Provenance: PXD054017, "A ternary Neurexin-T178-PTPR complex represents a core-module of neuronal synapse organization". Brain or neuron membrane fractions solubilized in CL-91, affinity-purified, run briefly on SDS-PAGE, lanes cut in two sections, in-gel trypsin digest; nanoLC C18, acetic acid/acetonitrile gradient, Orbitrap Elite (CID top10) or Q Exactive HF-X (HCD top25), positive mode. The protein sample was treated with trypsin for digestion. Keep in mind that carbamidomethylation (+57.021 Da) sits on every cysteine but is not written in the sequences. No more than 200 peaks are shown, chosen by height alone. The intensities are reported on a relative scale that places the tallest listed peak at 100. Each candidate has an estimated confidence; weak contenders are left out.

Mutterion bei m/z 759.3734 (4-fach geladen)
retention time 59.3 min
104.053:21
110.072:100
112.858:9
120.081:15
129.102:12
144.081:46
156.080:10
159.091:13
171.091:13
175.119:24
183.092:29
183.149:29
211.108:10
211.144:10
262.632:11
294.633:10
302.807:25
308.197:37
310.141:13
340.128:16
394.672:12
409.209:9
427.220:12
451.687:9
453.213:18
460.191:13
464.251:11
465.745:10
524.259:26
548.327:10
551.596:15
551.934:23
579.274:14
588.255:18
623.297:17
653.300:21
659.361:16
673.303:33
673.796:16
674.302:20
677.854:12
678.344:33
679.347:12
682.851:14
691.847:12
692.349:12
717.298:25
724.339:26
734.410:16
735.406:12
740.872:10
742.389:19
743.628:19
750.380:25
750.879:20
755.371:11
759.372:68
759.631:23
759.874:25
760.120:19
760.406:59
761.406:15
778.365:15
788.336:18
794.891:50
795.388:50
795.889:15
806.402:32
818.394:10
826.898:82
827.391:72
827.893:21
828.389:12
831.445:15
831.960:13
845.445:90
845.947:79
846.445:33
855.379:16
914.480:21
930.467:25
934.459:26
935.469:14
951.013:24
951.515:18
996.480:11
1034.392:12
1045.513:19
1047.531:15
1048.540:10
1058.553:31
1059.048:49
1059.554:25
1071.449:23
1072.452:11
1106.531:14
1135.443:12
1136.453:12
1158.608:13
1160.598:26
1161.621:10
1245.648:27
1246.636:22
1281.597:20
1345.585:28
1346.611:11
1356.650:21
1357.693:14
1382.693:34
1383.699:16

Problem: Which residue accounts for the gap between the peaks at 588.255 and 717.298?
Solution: Subtraction gives 129.043, which matches the residue mass of glutamate (E) (129.043).

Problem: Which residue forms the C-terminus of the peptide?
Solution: Arginine, written R.

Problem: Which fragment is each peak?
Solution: immonium M = 104.053, immonium H = 110.072, immonium F = 120.081, y1 = 175.119, internal PI-CO = 183.149, internal PI = 211.144, y4-CH4SO++ = 262.632, y4++ = 294.633, internal PPI = 308.197, y6++ = 394.672, internal PITD = 427.220, y7++ = 460.191, y4-CH4SO = 524.259, y14+++ = 551.596, y14+++ isotope = 551.934, y4 = 588.255, internal PGMLSH = 623.297, y5-CH4SO = 653.300, b5 = 659.361, y11++ = 673.303, b12-H2O++ = 682.851, b12++ = 691.847, b12++ isotope = 692.349, y5 = 717.298, y6-CH4SO = 724.339, b6-H2O = 742.389, precursor++++ = 759.372, y13++ = 778.365, y6 = 788.336, y14-CH4SO++ = 794.891, y14-CH4SO++ isotope = 795.388, y14-CH4SO++ 2nd isotope = 795.889, y14++ = 826.898, b15++ = 845.445, b15++ isotope = 845.947, b15++ 2nd isotope = 846.445, y7-CH4SO = 855.379, b8 = 914.480, y8 = 1034.392, b9 = 1045.513, b19++ = 1058.553, b19++ isotope = 1059.048, b19++ 2nd isotope = 1059.554, y9-CH4SO = 1071.449, y9-CH4SO isotope = 1072.452, y9 = 1135.443, y9 isotope = 1136.453, b10 = 1158.608, b11 = 1245.648, y11 = 1345.585, b12 = 1382.693, b12 isotope = 1383.699

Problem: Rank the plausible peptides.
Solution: {"RINFQTPGMLSHPPIPITDMAEHM[Oxidation]ER": "99%"}